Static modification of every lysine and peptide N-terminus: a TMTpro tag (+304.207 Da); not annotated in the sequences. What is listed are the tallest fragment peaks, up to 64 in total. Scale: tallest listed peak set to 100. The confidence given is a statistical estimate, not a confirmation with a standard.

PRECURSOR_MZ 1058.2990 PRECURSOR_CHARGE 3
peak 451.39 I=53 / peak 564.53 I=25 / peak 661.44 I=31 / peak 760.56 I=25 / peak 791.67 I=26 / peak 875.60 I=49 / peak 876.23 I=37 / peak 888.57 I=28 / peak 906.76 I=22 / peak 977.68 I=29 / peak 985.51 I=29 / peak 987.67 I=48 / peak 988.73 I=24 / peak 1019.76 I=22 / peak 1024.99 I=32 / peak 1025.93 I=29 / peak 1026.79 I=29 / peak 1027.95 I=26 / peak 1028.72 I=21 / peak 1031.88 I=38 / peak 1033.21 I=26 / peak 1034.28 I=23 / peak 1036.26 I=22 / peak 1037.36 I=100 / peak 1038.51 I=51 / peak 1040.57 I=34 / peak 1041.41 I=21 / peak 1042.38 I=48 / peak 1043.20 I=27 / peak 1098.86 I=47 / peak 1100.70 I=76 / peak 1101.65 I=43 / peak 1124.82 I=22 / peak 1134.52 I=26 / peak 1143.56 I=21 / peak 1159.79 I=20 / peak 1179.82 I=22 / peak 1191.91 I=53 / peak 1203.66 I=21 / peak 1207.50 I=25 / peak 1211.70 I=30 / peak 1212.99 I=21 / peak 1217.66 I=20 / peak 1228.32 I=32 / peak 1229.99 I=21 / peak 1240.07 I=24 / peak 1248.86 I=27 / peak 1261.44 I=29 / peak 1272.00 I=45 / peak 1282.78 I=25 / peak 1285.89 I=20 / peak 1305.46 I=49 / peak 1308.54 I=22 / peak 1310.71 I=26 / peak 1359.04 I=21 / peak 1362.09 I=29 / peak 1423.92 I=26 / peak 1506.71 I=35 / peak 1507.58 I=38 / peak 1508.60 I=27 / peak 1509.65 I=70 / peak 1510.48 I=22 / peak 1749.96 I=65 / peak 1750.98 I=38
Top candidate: GIEGVQVIPLIPGAGEIIIADNIIK, carrying a sodium ion in place of a proton (+21.982 Da) at an undetermined site
Assignment confidence: very likely
Protein's organism: Homo sapiens
What each peak is: y1 451.39, y2 564.53, b4 661.44, b5 760.56, y4 791.67, y14(2+) 875.60, b6 888.57, y5 906.76, y6 977.68, b17(2+) 985.51, b7 987.67, b18-18(2+) 1033.21, y17(2+) 1037.36, b18(2+) 1042.38, b19(2+) 1098.86, b8 1100.70, b8 iso1 1101.65, b20(2+) or y19-18(2+) 1134.52, y19(2+) 1143.56, b9-18 1179.82, b21(2+) 1191.91, y20(2+) 1207.50, b22(2+) 1248.86, b23(2+) 1305.46, b10 1310.71, b24(2+) 1362.09, b11 1423.92, y14 1749.96, y14 iso1 1750.98

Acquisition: Sample organism: Homo sapiens. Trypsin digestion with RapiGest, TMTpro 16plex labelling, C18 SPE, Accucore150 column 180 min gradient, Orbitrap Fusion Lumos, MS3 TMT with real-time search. Sample conditions: strain: HEK293T; material: cultured cells; extract: AHA-labelled newly synthesized proteins, streptavidin enrichment. The digestion used trypsin. Mass spectrometer: Orbitrap Fusion Lumos. Fragmentation method: CID. Fragment m/z values are accurate only to about 0.5.